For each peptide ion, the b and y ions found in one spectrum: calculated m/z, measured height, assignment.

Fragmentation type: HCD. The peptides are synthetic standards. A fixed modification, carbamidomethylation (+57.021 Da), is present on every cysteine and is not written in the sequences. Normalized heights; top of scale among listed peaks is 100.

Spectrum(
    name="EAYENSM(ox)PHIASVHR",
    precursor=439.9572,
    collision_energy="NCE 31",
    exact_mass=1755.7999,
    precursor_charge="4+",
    peak_list=[(156.593, 2.2, "y2^2"), (175.119, 16.5, "y1"), (201.087, 7.6, "b2"), (228.138, 22.5, "y6^3"), (285.161, 1.5, "y5^2"), (306.175, 5.4, "y8^3"), (312.178, 16.3, "y2"), (341.703, 2.2, "y6^2"), (384.198, 4.4, "y10^3"), (410.233, 34.2, "y7^2"), (411.246, 8.4, "y3"), (422.212, 5.7, "y11^3"), (458.759, 100.0, "y8^2"), (498.278, 26.8, "y4"), (532.277, 12.3, "y9^2"), (569.315, 57.9, "y5"), (575.793, 30.1, "y10^2"), (632.814, 17.9, "y11^2"), (682.399, 38.1, "y6"), (697.336, 13.1, "y12^2"), (819.458, 6.6, "y7"), (916.511, 21.9, "y8")]
)

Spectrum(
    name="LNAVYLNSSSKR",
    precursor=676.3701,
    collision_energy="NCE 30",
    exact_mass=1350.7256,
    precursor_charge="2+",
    peak_list=[(175.119, 21.4, "y1"), (228.134, 42.5, "b2"), (299.171, 71.7, "b3"), (398.240, 8.0, "b4"), (477.754, 8.7, "y8^2"), (527.288, 9.8, "y9^2"), (561.303, 6.4, "b5"), (562.807, 21.0, "y10^2"), (564.310, 6.7, "y5"), (619.828, 10.6, "y11^2"), (678.353, 42.0, "y6"), (791.437, 40.4, "y7"), (954.500, 100.0, "y8"), (1053.569, 27.5, "y9"), (1124.606, 14.8, "y10")]
)

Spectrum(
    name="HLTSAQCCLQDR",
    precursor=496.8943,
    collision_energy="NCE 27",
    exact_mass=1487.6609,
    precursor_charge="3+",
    peak_list=[(175.119, 22.7, "y1"), (251.150, 15.1, "b2"), (255.637, 11.0, "b5^2"), (266.148, 7.2, "y4^2"), (290.146, 20.1, "y2"), (319.666, 31.9, "b6^2"), (346.163, 15.2, "y5^2"), (352.198, 7.0, "b3"), (399.682, 20.6, "b7^2"), (418.204, 79.4, "y3"), (426.179, 26.8, "y6^2"), (439.230, 23.0, "b4"), (510.267, 74.4, "b5"), (531.289, 82.7, "y4"), (638.326, 56.9, "b6"), (691.319, 100.0, "y5"), (798.356, 10.2, "b7"), (851.350, 78.4, "y6"), (958.387, 9.3, "b8")]
)

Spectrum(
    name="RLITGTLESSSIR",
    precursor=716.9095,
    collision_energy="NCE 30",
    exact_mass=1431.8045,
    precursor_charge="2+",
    peak_list=[(175.119, 100.0, "y1"), (288.203, 7.7, "y2"), (484.324, 14.1, "b4"), (549.299, 39.5, "y5"), (884.520, 33.7, "b8"), (949.495, 12.1, "y9"), (1050.543, 13.5, "y10"), (1145.616, 15.0, "b11"), (1163.627, 28.0, "y11"), (1258.700, 21.3, "b12"), (1276.711, 31.7, "y12")]
)

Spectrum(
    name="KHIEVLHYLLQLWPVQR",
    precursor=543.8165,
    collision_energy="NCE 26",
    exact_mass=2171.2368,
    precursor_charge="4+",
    peak_list=[(175.119, 1.6, "y1"), (250.153, 19.3, "y4^2"), (266.161, 0.8, "b2"), (303.178, 2.6, "y2"), (343.193, 3.3, "y5^2"), (379.245, 0.3, "b3"), (402.246, 4.3, "y3"), (429.253, 0.9, "b7^2"), (458.935, 2.9, "b11^3"), (496.629, 1.0, "b12^3"), (499.299, 100.0, "y4"), (510.785, 2.3, "b8^2"), (558.656, 3.0, "b13^3"), (567.327, 7.3, "b9^2"), (607.356, 0.3, "b5"), (623.869, 16.5, "b10^2"), (636.368, 0.6, "y15^3"), (658.380, 1.0, "y10^2"), (682.055, 0.7, "y16^3"), (685.378, 7.8, "y5"), (687.898, 54.8, "b11^2"), (720.440, 0.4, "b6"), (744.440, 51.1, "b12^2"), (798.462, 1.8, "y6"), (837.480, 2.8, "b13^2"), (857.499, 0.4, "b7"), (1133.647, 0.8, "b9"), (1246.731, 1.0, "b10")]
)

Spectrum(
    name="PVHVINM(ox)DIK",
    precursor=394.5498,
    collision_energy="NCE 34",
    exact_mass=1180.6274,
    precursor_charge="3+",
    peak_list=[(147.113, 38.2, "y1"), (167.597, 5.1, "b3^2"), (197.128, 3.5, "b2"), (217.132, 3.3, "b4^2"), (260.197, 46.0, "y2"), (273.674, 1.6, "b5^2"), (318.655, 0.7, "y5^2"), (330.695, 11.7, "b6^2"), (334.187, 100.0, "b3"), (375.224, 9.1, "y3"), (404.213, 2.5, "b7^2"), (433.256, 36.3, "b4"), (461.726, 1.2, "b8^2"), (493.260, 3.0, "y8^2"), (522.259, 6.8, "y4"), (546.340, 6.5, "b5"), (636.302, 14.8, "y5"), (660.383, 6.1, "b6"), (749.386, 3.9, "y6"), (848.455, 1.9, "y7")]
)

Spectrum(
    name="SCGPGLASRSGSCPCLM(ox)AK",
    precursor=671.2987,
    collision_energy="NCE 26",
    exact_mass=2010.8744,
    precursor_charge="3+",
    peak_list=[(147.113, 1.8, "y1"), (218.150, 1.0, "y2"), (248.070, 28.1, "b2"), (305.091, 8.7, "b3"), (365.185, 1.4, "y3"), (368.180, 2.0, "y6^2"), (402.144, 0.3, "b4"), (448.195, 1.5, "y7^2"), (459.166, 1.3, "b5"), (487.230, 0.7, "b10^2"), (515.740, 0.9, "b11^2"), (559.256, 0.7, "b12^2"), (572.250, 2.7, "b6"), (638.300, 0.8, "y5"), (639.272, 1.1, "b13^2"), (641.789, 1.0, "y11^2"), (643.287, 0.8, "b7"), (685.305, 11.0, "y12^2"), (720.823, 33.5, "y13^2"), (735.353, 8.5, "y6"), (777.365, 6.1, "y14^2"), (805.876, 9.5, "y15^2"), (854.402, 43.2, "y16^2"), (882.913, 100.0, "y17^2"), (895.383, 0.8, "y7"), (1030.474, 1.6, "b11"), (1117.505, 1.0, "b12")]
)

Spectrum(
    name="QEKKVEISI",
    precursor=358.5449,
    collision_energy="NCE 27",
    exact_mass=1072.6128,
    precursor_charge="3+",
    peak_list=[(132.102, 100.0, "y1"), (219.134, 27.7, "y2"), (258.108, 8.5, "b2"), (371.708, 7.7, "b6^2"), (386.203, 7.2, "b3"), (428.250, 6.0, "b7^2"), (471.766, 16.1, "b8^2"), (613.367, 3.3, "b5"), (742.409, 8.3, "b6")]
)

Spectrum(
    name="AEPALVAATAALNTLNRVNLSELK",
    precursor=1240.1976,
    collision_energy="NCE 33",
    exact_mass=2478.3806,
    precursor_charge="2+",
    peak_list=[(201.087, 29.8, "b2"), (260.197, 30.1, "y2"), (298.140, 39.3, "b3"), (369.177, 71.1, "b4"), (476.271, 56.8, "y4"), (482.261, 100.0, "b5"), (581.329, 66.0, "b6"), (652.366, 47.2, "b7"), (723.404, 36.9, "b8"), (950.037, 30.1, "y18^2"), (999.571, 23.5, "y19^2"), (1140.158, 85.3, "y22^2"), (1400.786, 52.0, "y12"), (1513.870, 48.7, "y13"), (1584.907, 55.7, "y14"), (1655.944, 27.8, "y15"), (1756.992, 47.9, "y16"), (1828.029, 49.1, "y17"), (1899.066, 55.9, "y18"), (1998.134, 23.1, "y19")]
)

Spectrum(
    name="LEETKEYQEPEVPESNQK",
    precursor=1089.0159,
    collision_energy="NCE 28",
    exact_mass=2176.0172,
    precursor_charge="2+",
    peak_list=[(243.134, 5.0, "b2"), (275.171, 2.4, "y2"), (372.177, 3.5, "b3"), (389.214, 4.0, "y3"), (473.224, 6.1, "b4"), (476.246, 11.2, "y4"), (601.319, 5.1, "b5"), (605.289, 1.7, "y5"), (702.342, 100.0, "y6"), (730.362, 15.2, "b6"), (801.410, 12.4, "y7"), (852.907, 8.7, "y14^2"), (893.425, 12.6, "b7"), (894.912, 0.9, "b15^2"), (903.431, 13.6, "y15^2"), (930.453, 2.7, "y8"), (967.953, 11.3, "y16^2"), (1015.963, 2.9, "b17^2"), (1021.484, 14.0, "b8"), (1027.505, 64.4, "y9"), (1032.474, 2.7, "y17^2"), (1150.526, 36.4, "b9"), (1156.548, 17.3, "y10"), (1247.579, 0.6, "b10"), (1284.607, 9.1, "y11"), (1376.622, 6.9, "b11"), (1447.670, 17.5, "y12"), (1475.690, 38.5, "b12"), (1576.713, 12.3, "y13"), (1701.785, 3.0, "b14"), (1704.807, 0.7, "y14")]
)

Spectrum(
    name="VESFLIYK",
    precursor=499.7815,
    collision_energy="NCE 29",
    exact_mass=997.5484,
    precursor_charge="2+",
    peak_list=[(147.113, 11.7, "y1"), (229.118, 50.5, "b2"), (310.176, 40.7, "y2"), (316.150, 3.4, "b3"), (423.260, 18.7, "y3"), (536.344, 12.7, "y4"), (576.303, 0.9, "b5"), (683.413, 9.9, "y5"), (770.445, 100.0, "y6"), (899.487, 48.4, "y7")]
)

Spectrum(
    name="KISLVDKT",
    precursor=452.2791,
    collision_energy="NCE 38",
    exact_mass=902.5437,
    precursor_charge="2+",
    peak_list=[(120.066, 60.1, "y1"), (242.186, 30.8, "b2"), (248.160, 100.0, "y2"), (329.218, 21.0, "b3"), (363.187, 81.6, "y3"), (442.302, 25.7, "b4"), (462.256, 37.1, "y4"), (541.371, 15.3, "b5"), (575.340, 13.1, "y5"), (656.398, 28.4, "b6"), (662.372, 65.0, "y6"), (775.456, 22.5, "y7")]
)